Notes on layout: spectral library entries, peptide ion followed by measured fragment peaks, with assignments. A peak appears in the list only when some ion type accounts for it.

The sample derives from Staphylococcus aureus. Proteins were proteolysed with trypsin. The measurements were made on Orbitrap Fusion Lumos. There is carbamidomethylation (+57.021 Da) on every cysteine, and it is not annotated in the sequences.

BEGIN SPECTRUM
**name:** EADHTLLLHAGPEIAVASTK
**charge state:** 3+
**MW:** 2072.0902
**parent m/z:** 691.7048
Ion m/z | Abund | assignment
---: | ---: | ---:
110.071 | 58.6 | imm(H)
129.102 | 7.3 | y1-H2O
147.112 | 10.0 | y1
173.092 | 4.5 | a2
209.102 | 5.2 | HA internal
248.160 | 12.8 | y2
253.092 | 4.4 | DH internal
335.191 | 14.4 | y3
406.230 | 26.3 | y4
425.179 | 8.2 | a4
435.160 | 5.2 | b4-H2O
453.171 | 5.6 | b4
505.298 | 9.5 | y5
536.209 | 11.5 | b5-H2O
554.222 | 10.2 | b5
576.335 | 17.7 | y6
649.292 | 16.8 | b6-H2O
667.303 | 18.1 | b6
689.418 | 10.6 | y7
762.378 | 26.7 | b7-H2O
780.388 | 47.2 | b7
818.459 | 9.3 | y8
865.472 | 4.7 | a8
875.465 | 41.5 | b8-H2O
893.473 | 83.1 | b8
915.514 | 63.2 | y9
937.021 | 5.5 | y18^2
972.536 | 100.0 | y10
1002.541 | 11.9 | a9
1030.531 | 36.8 | b9
1043.571 | 83.6 | y11
1083.558 | 5.6 | b10-H2O
1101.573 | 13.2 | b10
1140.581 | 12.7 | b11-H2O
1158.590 | 12.3 | b11
1180.640 | 34.3 | y12
1366.674 | 21.1 | b13-H2O
1384.688 | 35.8 | b13
1479.758 | 17.5 | b14-H2O
1497.773 | 19.1 | b14
1550.796 | 48.2 | b15-H2O
1568.806 | 46.9 | b15
1757.985 | 13.7 | y17
2073.106 | 46.3 | prec
END SPECTRUM
Conf.: very strong, 99%

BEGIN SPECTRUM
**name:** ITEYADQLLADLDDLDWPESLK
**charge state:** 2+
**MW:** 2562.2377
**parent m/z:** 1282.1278
Ion m/z | Abund | assignment
---: | ---: | ---:
136.076 | 3.1 | imm(Y)
197.128 | 10.3 | b2-H2O
215.139 | 4.1 | b2
227.103 | 4.2 | PE internal
231.098 | 6.8 | TE internal
244.093 | 5.3 | DQ internal
293.115 | 3.5 | EY internal
314.134 | 5.6 | PES internal
326.172 | 14.3 | b3-H2O
344.182 | 5.3 | b3
347.229 | 12.4 | y3
350.134 | 5.8 | YAD internal
357.176 | 9.3 | DQL internal
376.151 | 3.2 | TEY-H2O internal
394.161 | 6.9 | TEY internal
427.217 | 4.3 | PESL internal
459.173 | 4.8 | DLDD internal
465.197 | 6.1 | TEYA internal
476.271 | 4.0 | y4
479.250 | 3.5 | a4
507.245 | 3.7 | b4
555.312 | 4.4 | y5-H2O
573.325 | 100.0 | y5
578.283 | 3.8 | b5
675.297 | 3.9 | b6-H2O
693.311 | 5.2 | b6
741.387 | 7.0 | y6-H2O
759.404 | 57.1 | y6
803.358 | 12.2 | b7-H2O
821.371 | 11.6 | b7
874.423 | 16.6 | y7
916.436 | 9.1 | b8-H2O
934.448 | 10.3 | b8
987.507 | 16.7 | y8
1102.541 | 12.9 | y9
1217.562 | 15.7 | y10
1330.649 | 22.4 | y11
1445.682 | 25.1 | y12
1516.712 | 40.8 | y13
1629.799 | 41.5 | y14
1742.875 | 8.1 | y15
END SPECTRUM
Conf.: very strong, 99%